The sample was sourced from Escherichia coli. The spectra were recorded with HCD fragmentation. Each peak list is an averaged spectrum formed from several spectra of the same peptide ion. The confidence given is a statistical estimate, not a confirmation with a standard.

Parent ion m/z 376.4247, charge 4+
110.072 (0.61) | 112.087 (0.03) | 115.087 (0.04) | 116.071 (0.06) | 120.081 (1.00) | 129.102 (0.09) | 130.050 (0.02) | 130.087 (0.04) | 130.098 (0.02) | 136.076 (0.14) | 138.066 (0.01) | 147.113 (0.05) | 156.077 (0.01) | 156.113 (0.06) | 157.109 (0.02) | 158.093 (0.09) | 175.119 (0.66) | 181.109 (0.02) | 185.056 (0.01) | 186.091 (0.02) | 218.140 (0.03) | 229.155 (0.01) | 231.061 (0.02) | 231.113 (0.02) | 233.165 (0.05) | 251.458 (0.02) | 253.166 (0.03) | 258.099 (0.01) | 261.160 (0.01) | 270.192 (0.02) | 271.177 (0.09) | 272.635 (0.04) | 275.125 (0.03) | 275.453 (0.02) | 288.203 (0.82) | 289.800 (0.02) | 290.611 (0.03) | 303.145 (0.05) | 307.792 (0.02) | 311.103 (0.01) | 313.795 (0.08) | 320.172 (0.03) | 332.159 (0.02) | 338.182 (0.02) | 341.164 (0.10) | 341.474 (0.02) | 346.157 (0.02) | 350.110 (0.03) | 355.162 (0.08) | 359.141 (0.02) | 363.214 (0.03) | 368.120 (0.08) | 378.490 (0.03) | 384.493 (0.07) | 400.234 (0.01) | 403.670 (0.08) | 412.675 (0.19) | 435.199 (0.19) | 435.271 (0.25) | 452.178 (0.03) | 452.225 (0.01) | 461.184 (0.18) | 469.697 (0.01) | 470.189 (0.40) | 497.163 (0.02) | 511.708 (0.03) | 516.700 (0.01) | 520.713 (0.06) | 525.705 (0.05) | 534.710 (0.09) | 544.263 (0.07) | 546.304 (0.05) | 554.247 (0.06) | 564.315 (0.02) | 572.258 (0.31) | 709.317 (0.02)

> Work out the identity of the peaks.
- y1, 175.119
- y2, 288.203
- y3, 435.271
- y3++, 218.140
- y4, 564.315
- b2, 320.172
- b3, 435.199
- b4, 572.258
- b5, 709.317
- b5++, 355.162
- b6++, 412.675
- b6+++, 275.453
- b7++, 470.189
- b7+++, 313.795
- b8++, 534.710
- y1-H2O, 157.109
- y1-NH3, 158.093
- y2-H2O, 270.192
- y2-NH3, 271.177
- y4-H2O, 546.304
- b2-NH3, 303.145
- b4-H2O, 554.247
- b5-H2O++, 346.157
- b6-H2O++, 403.670
- b7-H2O++, 461.184
- b8-H2O++, 525.705
- a4, 544.263
- int DD, 231.061
- int FI-CO, 233.165
- int FI, 261.160
- int HH, 275.125
- int HDD, 368.120
- int HDDE, 497.163
- immonium H, 110.072
- immonium R-NH3, 112.087
- immonium F, 120.081
- immonium Y, 136.076

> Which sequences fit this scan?
YRDHHDDEFIR
ID confidence: high

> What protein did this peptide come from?
Universal stress protein B (uspB, P0A8S5), residues 71 to 81.

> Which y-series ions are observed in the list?
y1, y2, y3 and y4.

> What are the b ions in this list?
b2, b3, b4, b5, b6, b7 and b8.

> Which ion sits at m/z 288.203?
m/z 288.203 = y2; the last 2 residues (IR), charge 1+.